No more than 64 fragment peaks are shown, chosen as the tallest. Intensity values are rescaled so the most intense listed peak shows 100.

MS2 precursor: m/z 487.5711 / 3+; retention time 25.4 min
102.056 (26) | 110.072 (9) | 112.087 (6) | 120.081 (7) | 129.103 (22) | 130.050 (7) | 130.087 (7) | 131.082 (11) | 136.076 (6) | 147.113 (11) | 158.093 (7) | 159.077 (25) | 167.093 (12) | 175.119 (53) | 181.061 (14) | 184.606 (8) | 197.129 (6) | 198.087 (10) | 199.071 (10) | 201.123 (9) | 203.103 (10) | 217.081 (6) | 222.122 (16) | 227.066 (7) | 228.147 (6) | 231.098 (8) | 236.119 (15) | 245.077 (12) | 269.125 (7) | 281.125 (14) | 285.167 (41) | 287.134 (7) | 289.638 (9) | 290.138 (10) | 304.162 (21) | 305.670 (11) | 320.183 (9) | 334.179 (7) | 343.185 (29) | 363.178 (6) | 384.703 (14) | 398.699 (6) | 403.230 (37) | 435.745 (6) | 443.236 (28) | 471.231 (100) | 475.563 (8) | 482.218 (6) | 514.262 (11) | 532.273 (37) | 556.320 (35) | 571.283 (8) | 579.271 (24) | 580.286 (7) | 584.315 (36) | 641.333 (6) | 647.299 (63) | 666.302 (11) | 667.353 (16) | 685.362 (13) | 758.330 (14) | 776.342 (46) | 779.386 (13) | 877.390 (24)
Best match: RAGE(+57.02)LTEDEVER 70% or (+57.02)-RAGELTEDEVER 20%
Source protein: Small ribosomal subunit protein uS13 (RPS18, P62269)
Location: 55-66
Protein's organism: Homo sapiens
Precursor neutral mass: 1459.691 Da
Identified fragments (best match): 175.119 -> y1 +R, 304.162 -> y2 +E, 403.230 -> y3 +V, 532.273 -> y4 +E, 647.299 -> y5 +D, 776.342 -> y6 +E, 877.390 -> y7 +T, 228.147 -> b2 +RA, 285.167 -> b3 +G, 471.231 -> b4 +E(+57.02), 236.119 -> b4²⁺, 584.315 -> b5 +L, 685.362 -> b6 +T, 343.185 -> b6²⁺, 579.271 -> b10²⁺, 158.093 -> y1-NH3, 287.134 -> y2-NH3, 514.262 -> y4-H2O, 758.330 -> y6-H2O, 667.353 -> b6-H2O, 334.179 -> b6-H2O²⁺, 398.699 -> b7-H2O²⁺, 443.236 -> a4, 556.320 -> a5, 203.103 -> internal TE-CO, 217.081 -> internal ED-CO, 227.066 -> internal ED-H2O, 231.098 -> internal TE, 245.077 -> internal ED, 102.056 -> Imm-E, 112.087 -> Imm-R-NH3

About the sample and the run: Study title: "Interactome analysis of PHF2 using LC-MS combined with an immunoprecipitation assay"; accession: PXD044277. The biological source of the sample is Homo sapiens. The study seeks proteins that interact with the histone demethylase PHF2 in liver cancer cells. HepG2 cells expressing Flag/SBP-tagged PHF2 were lysed, and PHF2 complexes were pulled down with either anti-Flag or streptavidin affinity beads, then identified by LC-MS/MS. Conditions of this sample: strain: HepG2; material: cells; genotype: overexpression of Flag/SBP-tagged PHF2; extract: anti-Flag affinity pull-down; treatment: bait: Flag/SBP-PHF2. Protease: trypsin. The instrument was Q Exactive, and the fragmentation method was HCD.